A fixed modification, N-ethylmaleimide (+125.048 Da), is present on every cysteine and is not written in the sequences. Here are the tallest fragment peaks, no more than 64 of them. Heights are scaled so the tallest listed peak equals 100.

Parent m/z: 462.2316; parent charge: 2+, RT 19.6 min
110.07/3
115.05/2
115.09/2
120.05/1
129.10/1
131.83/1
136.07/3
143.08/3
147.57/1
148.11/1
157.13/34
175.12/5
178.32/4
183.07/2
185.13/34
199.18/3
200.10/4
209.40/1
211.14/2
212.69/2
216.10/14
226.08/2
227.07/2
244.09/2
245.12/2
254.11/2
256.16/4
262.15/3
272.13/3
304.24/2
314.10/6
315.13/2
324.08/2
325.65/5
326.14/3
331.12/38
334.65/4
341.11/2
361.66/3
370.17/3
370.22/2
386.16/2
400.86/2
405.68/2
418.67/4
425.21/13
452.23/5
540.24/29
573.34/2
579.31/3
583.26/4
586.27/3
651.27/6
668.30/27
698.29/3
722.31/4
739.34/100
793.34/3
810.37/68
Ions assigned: 175.12: y1, 262.15: y2, 425.21: y3, 540.24: y4, 668.30: y5, 334.65: y5²⁺, 739.34: y6, 370.17: y6²⁺, 810.37: y7, 405.68: y7²⁺, 185.13: b2, 256.16: b3, 245.12: y2-NH3, 651.27: y5-NH3, 325.65: y5-H2O²⁺, 326.14: y5-NH3²⁺, 722.31: y6-NH3, 361.66: y6-NH3²⁺, 793.34: y7-NH3, 157.13: a2, 115.09: internal-AA-CO, 143.08: internal-AA, 200.10: internal-AQ, 216.10: internal-QD-CO, 244.09: internal-QD, 315.13: internal-AQD, 136.07: Imm-Y
Call: IAAQDYSR
ID confidence: secure
Theoretical neutral mass: 922.4508 Da | Precursor mass error: -2.4 ppm | Share of listed intensity explained: 77% | Bonds covered: 7 of 7 | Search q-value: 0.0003 | Measured neutral mass: 922.449 Da | Order not shown by the fragments: none

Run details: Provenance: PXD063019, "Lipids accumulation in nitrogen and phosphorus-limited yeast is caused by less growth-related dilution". The study covers Yarrowia lipolytica and Rhodotorula toruloides. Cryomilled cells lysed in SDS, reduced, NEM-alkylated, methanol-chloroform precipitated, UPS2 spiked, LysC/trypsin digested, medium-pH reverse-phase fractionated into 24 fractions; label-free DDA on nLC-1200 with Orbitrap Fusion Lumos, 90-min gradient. Proteins were cut into peptides with trypsin. The peptide ions were fragmented by HCD.